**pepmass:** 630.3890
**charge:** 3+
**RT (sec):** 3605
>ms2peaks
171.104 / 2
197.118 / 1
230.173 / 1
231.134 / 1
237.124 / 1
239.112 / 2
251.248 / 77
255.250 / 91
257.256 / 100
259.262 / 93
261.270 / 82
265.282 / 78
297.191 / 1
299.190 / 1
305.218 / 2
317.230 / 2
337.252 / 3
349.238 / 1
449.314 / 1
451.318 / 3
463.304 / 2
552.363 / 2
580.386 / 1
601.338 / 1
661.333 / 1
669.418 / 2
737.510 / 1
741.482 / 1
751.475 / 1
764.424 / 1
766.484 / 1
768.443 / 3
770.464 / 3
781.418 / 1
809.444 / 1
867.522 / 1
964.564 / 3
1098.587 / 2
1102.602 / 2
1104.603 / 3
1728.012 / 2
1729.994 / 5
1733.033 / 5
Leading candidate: (+304.21)-K(+304.21)STPVSETK(+304.21)
Chance of being right: 0.90
Lower-ranked matches: none close
Calculated monoisotopic mass: 1888.1451 Da; Share of listed intensity explained: 3%; Bonds covered: 6 of 8; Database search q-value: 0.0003
Labelled peaks: 451.318 y1 | 463.304 b3^2 | 552.363 y2 | 737.510 b1 | 768.443 y4 | 867.522 y5 | 964.564 y6

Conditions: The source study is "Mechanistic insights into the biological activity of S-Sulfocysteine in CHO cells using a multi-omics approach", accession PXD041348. Source species: Cricetulus griseus. Cell pellets lysed in RIPA, reduced/alkylated, on-bead trypsin digestion (KingFisher), TMTpro 16plex labeling, mixed, high-pH reversed-phase fractionation; nanoLC on Aurora C18 column with timsTOF Pro in DDA-PASEF positive mode. Experimental condition: run type: fraction series; strain: CHO-K1 GS; material: cells; extract: tryptic peptides, high pH reversed-phase fraction; fraction: fraction 3. The digestion used trypsin. Run on timsTOF Pro.